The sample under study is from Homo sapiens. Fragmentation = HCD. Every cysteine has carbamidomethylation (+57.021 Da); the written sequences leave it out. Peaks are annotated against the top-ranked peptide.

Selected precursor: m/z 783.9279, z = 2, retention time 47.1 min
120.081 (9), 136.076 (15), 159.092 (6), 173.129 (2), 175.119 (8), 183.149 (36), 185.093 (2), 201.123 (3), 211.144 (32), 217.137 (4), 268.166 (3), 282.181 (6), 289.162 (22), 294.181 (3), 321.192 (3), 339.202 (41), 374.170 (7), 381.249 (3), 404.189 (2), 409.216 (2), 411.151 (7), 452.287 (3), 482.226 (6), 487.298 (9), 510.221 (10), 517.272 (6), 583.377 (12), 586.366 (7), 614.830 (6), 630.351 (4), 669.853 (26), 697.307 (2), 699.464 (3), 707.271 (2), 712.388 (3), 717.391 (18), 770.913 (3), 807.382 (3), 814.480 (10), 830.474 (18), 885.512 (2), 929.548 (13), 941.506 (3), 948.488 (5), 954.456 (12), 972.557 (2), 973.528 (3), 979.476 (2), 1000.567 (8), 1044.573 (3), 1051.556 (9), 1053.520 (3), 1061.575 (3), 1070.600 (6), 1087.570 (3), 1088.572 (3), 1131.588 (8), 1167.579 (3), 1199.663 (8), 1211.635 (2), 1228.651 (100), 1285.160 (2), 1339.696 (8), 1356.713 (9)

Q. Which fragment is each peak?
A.
int LS-CO	173.129
y(1)	175.119
a(2)	183.149
int PS	185.093
int LS	201.123
b(2)	211.144
y(2)	289.162
b(3)-H2O	321.192
b(3)	339.202
y(3)	404.189
y(4)	517.272
y(11)^2	614.830
y(5)	630.351
y(12)-H2O^2	669.853
y(6)	717.391
y(7)	830.474
y(8)	929.548
y(9)	1044.573
y(10)	1131.588
y(11)-NH3	1211.635
y(11)	1228.651
y(12)-NH3	1339.696
y(12)	1356.713

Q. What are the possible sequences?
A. PIQPSDVLSLLDNR
Certainty: very strong

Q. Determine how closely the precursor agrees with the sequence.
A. We calculate m/z 783.9279, so the error is 0.0 ppm.

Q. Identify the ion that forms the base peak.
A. Peak m/z 1228.651 -> y(11): the last 11 residues (PSDVLSLLDNR), charge 1+.

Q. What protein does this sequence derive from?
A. Sulfhydryl oxidase 2 (QSOX2, Q6ZRP7), residues 193 to 206.